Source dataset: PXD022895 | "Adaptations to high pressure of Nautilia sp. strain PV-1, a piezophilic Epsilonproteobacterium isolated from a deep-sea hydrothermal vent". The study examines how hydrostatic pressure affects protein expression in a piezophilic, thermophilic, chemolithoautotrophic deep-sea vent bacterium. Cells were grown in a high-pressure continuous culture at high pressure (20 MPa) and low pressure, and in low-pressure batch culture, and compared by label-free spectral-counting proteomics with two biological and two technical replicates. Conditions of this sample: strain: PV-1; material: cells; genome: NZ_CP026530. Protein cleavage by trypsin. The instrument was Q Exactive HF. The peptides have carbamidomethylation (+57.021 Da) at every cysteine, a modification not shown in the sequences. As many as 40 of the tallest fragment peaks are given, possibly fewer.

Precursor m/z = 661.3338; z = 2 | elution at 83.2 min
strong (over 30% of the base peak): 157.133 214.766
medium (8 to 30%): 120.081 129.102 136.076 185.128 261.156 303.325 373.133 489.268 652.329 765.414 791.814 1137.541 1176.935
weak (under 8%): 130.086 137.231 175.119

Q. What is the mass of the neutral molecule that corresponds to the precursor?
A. (m/z − 1.00728) × 2 = 1320.653 Da.

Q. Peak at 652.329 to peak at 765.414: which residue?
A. A residue mass of 113.084, that of leucine or isoleucine (L/I), matches the observed gap of 113.085.

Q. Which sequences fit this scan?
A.
* AINEELYDINK, probability 0.99

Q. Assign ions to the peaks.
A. 129.102 is y1-H2O+; 130.086 is y1-NH3+; 136.076 is immonium Y; 157.133 is a2+; 185.128 is b2+; 261.156 is y2+; 373.133 is int(NEE); 489.268 is y4+; 652.329 is y5+; 765.414 is y6+; 1137.541 is y9+

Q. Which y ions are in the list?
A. y2, y4, y5, y6 and y9.

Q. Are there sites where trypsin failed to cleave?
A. Missed sites: 0.

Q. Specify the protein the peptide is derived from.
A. 4-hydroxy-tetrahydrodipicolinate synthase (dapA, B9L9Q7, Nautilia profundicola), residues 229 to 239.

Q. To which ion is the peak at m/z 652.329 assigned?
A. The ion y5+ gives the peak at m/z 652.329; it corresponds to the last 5 residues (YDINK), charge 1+.